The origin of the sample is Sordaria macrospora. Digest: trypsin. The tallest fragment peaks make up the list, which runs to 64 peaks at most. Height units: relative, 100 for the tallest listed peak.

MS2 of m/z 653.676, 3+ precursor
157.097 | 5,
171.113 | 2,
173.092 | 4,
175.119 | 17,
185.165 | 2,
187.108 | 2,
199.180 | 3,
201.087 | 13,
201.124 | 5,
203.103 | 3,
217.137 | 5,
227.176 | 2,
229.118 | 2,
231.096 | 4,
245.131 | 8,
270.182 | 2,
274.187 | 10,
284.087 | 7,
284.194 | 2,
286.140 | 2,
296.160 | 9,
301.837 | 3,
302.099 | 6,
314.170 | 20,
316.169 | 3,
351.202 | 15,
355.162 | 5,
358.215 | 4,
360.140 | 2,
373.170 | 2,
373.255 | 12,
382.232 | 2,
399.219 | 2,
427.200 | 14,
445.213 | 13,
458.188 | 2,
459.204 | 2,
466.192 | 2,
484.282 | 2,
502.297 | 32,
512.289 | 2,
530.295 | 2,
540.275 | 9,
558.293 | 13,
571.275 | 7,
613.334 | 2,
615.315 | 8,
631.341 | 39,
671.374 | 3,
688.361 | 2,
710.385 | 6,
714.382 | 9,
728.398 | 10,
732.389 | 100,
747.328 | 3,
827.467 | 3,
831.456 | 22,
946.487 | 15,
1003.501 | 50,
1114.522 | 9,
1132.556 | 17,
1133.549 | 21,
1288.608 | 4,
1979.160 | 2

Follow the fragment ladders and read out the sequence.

A neutral mass of 1958.006 Da follows from the precursor at m/z 653.676 with charge 3+.

y series (read from the C-terminus; start 19.018, water plus a proton):
y1 175.119: +156.101 = R
y2 274.187: +99.068 = V
y3 373.255: +99.068 = V
y4 502.297: +129.042 = E
y5 631.341: +129.044 = E
y6 732.389: +101.048 = T
y7 831.456: +99.067 = V
y8 946.487: +115.031 = D
y9 1003.501: +57.014 = G
y10 1132.556: +129.055 = E
Last y ion to MH+: 826.46 = a gap of unknown composition

Reading the b ions from the N-terminus, with a proton (1.007) as the start:
b2 201.087: +200.080 = possibly A + E
b3 314.170: +113.083 = L/I
b4 445.213: +131.043 = M
b5 558.293: +113.080 = L/I
b6 671.374: +113.081 = L/I
b7 728.398: +57.024 = G
b8 827.467: +99.069 = V

What the steps support is {200.080}LMLLGVEGDVTEEVVR; they leave the rest open. Any L could be I.

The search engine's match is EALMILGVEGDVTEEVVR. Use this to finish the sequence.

The gap of 200.080 is EA, calculated 200.080.
The peptide's calculated mass is 1958.003 Da.

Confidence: 0.99
What each peak is:
  175.119 y1
  274.187 y2
  373.255 y3
  502.297 y4
  631.341 y5
  316.169 y5++
  732.389 y6
  831.456 y7
  946.487 y8
  1003.501 y9
  1132.556 y10
  201.087 b2
  314.170 b3
  445.213 b4
  558.293 b5
  671.374 b6
  728.398 b7
  827.467 b8
  484.282 y4-H2O
  613.334 y5-H2O
  714.382 y6-H2O
  1114.522 y10-H2O
  296.160 b3-H2O
  427.200 b4-H2O
  710.385 b7-H2O
  173.092 a2
  157.097 int GV
  171.113 int LG
  199.180 int IL-CO
  201.124 int VT
  203.103 int TE-CO
  217.137 int LM-CO
  227.176 int IL
  229.118 int VE
  231.096 int TE
  245.131 int LM
  270.182 int LGV
  284.087 int EGD-H2O
  284.194 int ILG
  286.140 int GVE
  302.099 int EGD
  358.215 int LMI
  360.140 int TEE
  373.170 int GDVT